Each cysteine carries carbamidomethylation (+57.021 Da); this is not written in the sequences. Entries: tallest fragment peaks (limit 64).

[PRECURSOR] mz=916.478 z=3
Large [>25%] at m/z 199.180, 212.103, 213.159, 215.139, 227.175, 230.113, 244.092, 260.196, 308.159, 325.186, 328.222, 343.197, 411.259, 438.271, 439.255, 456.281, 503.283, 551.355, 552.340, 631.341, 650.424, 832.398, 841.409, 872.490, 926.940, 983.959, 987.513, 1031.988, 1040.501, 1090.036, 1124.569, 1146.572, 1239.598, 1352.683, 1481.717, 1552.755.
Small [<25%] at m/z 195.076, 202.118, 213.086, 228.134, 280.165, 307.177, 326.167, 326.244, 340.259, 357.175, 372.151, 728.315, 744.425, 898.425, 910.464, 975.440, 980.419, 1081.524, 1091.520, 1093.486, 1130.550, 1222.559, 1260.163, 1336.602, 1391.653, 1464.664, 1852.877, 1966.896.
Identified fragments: 260.196 y2+, 503.283 y4+, 631.341 y5+, 744.425 y6+, 872.490 y7+, 987.513 y8+, 1124.569 y9+, 1239.598 y10+, 1352.683 y11+, 1481.717 y12+, 1552.755 y13+, 898.425 y15++, 1852.877 y16+, 926.940 y16++, 1966.896 y17+, 983.959 y17++, 1040.501 y18++, 1090.036 y19++, 1146.572 y20++, 230.113 b2+, 343.197 b3+, 456.281 b4+, 1222.559 y10-NH3+, 832.398 y14-NH3++, 975.440 y17-NH3++, 1031.988 y18-NH3++, 1081.524 y19-NH3++, 212.103 b2-H2O+, 213.086 b2-NH3+, 325.186 b3-H2O+, 326.167 b3-NH3+, 438.271 b4-H2O+, 439.255 b4-NH3+, 551.355 b5-H2O+, 552.340 b5-NH3+, 650.424 b6-H2O+, 202.118 a2+, 910.464 precursor-H2O+++, 199.180 internal-LL-CO, 213.159 internal-LV, 215.139 internal-TL, 227.175 internal-LL, 228.134 internal-IN, 244.092 internal-DQ, 326.244 internal-LLV, 328.222 internal-TLL, 340.259 internal-LLL, 357.175 internal-DQL, 372.151 internal-QNE
Proposed sequence: QTLLLVINGDQAEIDHDQLQNEIK
Confidence: firm, 99%
Explained intensity: 86%
Cleavages seen: 19 of 23
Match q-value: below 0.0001
Source protein: Uncharacterized protein (PTTT1_LOCUS10867, A0A8J9T864)
Measured neutral mass: 2746.412 Da
Order not fixed by the main ion series: Q1-T2, D10-Q11, N21-E22, I23-K24

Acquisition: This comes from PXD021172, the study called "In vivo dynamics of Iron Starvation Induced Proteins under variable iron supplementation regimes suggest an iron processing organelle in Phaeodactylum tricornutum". This sample is of Phaeodactylum tricornutum origin. Experimental condition: material: cells. Peptides were generated by digestion with trypsin. MS used: Q Exactive Plus.